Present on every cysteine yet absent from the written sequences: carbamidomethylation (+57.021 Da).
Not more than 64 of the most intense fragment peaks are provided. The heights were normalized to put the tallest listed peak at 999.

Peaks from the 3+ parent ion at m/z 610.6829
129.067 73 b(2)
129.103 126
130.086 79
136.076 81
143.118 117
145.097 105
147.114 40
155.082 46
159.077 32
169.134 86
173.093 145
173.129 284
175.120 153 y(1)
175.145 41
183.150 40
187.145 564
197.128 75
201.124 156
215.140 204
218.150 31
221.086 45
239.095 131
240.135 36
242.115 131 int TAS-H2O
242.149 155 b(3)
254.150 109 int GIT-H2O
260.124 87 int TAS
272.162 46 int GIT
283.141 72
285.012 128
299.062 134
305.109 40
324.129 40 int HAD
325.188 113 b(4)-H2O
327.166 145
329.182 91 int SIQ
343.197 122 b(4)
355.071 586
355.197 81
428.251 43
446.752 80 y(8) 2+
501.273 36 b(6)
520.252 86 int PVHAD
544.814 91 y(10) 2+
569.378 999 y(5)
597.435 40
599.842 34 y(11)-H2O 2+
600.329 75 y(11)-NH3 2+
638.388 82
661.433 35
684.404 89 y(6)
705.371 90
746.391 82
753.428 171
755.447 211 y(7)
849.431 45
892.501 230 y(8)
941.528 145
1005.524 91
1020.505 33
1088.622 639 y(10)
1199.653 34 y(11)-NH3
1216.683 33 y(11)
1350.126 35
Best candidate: AGITASIQPVHADPAILR
Conf.: firm, 99%
Other candidates: none in contention
Mods: none; Precursor error: +6.0 ppm; Intensity explained: 45%; Cleavages seen: 11 of 17; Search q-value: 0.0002; Protein match: Amidohydrolase 3 domain-containing protein (SMACR_01410, A0A8S8ZXU6); Residues: 406-423; Taxon: Sordaria macrospora; Residues the ladder does not order: A1-G2, A5-S6, P9-V10, P14-L17

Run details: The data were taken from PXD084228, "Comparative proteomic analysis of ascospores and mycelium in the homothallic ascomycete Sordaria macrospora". The analysed material came from Sordaria macrospora. Sample conditions: genotype: wild type; medium: SWG medium. The peptides result from digestion with trypsin. Which instrument and fragmentation? Q Exactive HF and HCD.